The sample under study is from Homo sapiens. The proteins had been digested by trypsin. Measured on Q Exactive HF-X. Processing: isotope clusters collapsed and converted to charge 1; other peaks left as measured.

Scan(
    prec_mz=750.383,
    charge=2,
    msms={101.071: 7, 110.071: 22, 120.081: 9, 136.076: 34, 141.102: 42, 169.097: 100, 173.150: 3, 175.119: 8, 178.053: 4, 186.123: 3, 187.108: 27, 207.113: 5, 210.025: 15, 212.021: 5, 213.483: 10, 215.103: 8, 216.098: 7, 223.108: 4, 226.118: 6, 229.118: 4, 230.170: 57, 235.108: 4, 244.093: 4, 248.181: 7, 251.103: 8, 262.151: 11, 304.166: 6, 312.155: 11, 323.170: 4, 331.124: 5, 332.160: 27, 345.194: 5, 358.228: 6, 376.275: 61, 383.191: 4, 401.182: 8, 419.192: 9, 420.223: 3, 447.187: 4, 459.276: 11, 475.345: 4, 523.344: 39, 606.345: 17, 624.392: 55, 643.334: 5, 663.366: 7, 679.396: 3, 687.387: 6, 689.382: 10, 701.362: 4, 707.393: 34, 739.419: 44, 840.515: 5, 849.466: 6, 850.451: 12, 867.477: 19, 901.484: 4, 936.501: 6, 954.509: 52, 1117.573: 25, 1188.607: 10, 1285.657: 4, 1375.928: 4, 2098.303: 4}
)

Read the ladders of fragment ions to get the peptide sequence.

Since the precursor at m/z 750.383 has charge 2+, its neutral mass is 1498.751 Da.

y ladder, read from the C-terminal end, beginning with water plus a proton (19.018):
y1 376.275: +357.257 = K(+229.16)
y2 523.344: +147.069 = F
y3 624.392: +101.048 = T
y4 739.419: +115.027 = D
y5 867.477: +128.058 = Q
y6 954.509: +87.032 = S
y7 1117.573: +163.064 = Y
y8 1188.607: +71.034 = A
y9 1285.657: +97.050 = P
Step from the last y ion to MH+: 214.10 = maybe D + V; order not shown

b series | from N-terminus | start H+ (1.007):
b2 215.103: +214.096 = maybe D + V; order not shown
b3 312.155: +97.052 = P
b4 383.191: +71.036 = A

What the steps support is [214.096 Da]PAYSQDTFK[TMT6plex]; they leave the rest open.

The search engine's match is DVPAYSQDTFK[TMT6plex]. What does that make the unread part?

Gap 214.096 -> DV (214.095)
Total: 1498.751 Da calculated, 1498.751 Da from the precursor.

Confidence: confident
Fragment matches:
376.275  y1 +K[TMT6plex]
523.344  y2 +F
624.392  y3 +T
739.419  y4 +D
867.477  y5 +Q
954.509  y6 +S
1117.573  y7 +Y
1188.607  y8 +A
1285.657  y9 +P
643.334  y9(2+)
215.103  b2 +DV
312.155  b3 +P
383.191  b4 +A
849.466  y5-H2O
850.451  y5-NH3
936.501  y6-H2O
187.108  a2
141.102  internal PA-CO
169.097  internal PA
207.113  internal AY-CO
216.098  internal SQ
223.108  internal YS-CO
235.108  internal AY
244.093  internal QD
251.103  internal YS
331.124  internal SQD
332.160  internal PAY
419.192  internal PAYS
101.071  Imm-Q
120.081  Imm-F
136.076  Imm-Y
230.170  intact tag